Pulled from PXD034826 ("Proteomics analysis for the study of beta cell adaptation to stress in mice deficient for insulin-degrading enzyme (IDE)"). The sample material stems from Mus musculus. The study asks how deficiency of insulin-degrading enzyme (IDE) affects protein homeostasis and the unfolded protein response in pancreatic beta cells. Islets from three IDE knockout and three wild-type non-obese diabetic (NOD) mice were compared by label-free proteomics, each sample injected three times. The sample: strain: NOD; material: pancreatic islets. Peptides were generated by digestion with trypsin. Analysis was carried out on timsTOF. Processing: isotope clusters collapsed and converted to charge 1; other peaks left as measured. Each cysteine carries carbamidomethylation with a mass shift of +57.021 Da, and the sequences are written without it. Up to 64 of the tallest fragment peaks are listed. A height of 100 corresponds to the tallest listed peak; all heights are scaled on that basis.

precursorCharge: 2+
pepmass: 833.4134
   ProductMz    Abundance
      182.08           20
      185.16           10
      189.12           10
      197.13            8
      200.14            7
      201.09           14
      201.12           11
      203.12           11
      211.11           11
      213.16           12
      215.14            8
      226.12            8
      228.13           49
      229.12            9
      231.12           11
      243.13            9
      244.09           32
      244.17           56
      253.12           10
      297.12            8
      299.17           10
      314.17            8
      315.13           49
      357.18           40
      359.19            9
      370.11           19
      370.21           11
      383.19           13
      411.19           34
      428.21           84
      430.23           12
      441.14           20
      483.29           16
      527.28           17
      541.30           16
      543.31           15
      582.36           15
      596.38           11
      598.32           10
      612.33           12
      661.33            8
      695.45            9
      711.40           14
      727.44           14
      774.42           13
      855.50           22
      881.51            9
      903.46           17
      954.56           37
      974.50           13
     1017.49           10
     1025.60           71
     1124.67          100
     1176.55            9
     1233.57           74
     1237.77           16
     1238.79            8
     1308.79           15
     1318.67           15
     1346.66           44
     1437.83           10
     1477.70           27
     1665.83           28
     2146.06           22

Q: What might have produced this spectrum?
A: RFDEILEASDGIMVA
Conf.: high, 99%
Runners-up: none in contention

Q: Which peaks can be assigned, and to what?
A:
ion	m/z
y2	189.12
b5	661.33
b6	774.42
b7	903.46
b8	974.50
b10	1176.55
b11	1233.57
a12	1318.67
b12	1346.66
b13	1477.70

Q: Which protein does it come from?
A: Pyruvate kinase PKM (Pkm, P52480), residues 279 to 293.

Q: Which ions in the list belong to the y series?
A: y2.

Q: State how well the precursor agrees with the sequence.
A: Theoretical m/z 833.4113; mass error +2.6 ppm.

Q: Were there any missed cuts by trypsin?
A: 1 skipped, after R1.